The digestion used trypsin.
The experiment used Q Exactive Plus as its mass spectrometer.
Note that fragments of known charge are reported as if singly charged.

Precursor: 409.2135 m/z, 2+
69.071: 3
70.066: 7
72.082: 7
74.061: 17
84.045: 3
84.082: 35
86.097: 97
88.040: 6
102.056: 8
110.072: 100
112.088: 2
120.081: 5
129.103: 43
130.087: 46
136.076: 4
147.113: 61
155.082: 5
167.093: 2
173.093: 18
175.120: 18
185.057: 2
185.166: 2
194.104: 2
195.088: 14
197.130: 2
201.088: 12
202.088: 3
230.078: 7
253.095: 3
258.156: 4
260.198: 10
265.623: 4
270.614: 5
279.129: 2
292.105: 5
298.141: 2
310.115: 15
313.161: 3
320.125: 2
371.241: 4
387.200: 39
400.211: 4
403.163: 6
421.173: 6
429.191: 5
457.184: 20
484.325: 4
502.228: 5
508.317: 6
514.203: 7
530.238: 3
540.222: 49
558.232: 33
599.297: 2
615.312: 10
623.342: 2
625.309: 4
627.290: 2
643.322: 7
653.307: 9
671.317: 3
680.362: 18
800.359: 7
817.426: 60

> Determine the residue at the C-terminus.
Lysine, written K.

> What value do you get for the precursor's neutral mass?
The neutral mass is 816.412 Da, from (m/z − 1.00728) × 2.

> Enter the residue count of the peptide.
Peptide length = 7 residues.

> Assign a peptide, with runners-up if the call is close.
1. HGDFTIK - high

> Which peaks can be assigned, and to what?
  147.113 y1 +K
  260.198 y2 +I
  508.317 y4 +FT
  623.342 y5 +D
  680.362 y6 +G
  195.088 b2 +HG
  310.115 b3 +D
  457.184 b4 +F
  558.232 b5 +T
  671.317 b6 +I
  129.103 y1-H2O
  130.087 y1-NH3
  292.105 b3-H2O
  540.222 b5-H2O
  270.614 b5-H2O^2+
  653.307 b6-H2O
  167.093 a2
  429.191 a4
  530.238 a5
  643.322 a6
  400.211 precursor-H2O^2+
  817.426 precursor
  320.125 GDF internal
  421.173 GDFT internal
  74.061 imm(T)
  84.082 imm(K-NH3)
  86.097 imm(L/I)
  88.040 imm(D)
  110.072 imm(H)
  120.081 imm(F)

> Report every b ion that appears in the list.
b2, b3, b4, b5 and b6.

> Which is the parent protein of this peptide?
Macrodomain Ori protein (WP5S18C02_47690, A0A6S5JTG0), residues 24 to 30 (shared; other genes: 4).

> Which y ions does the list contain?
y1, y2, y4, y5 and y6.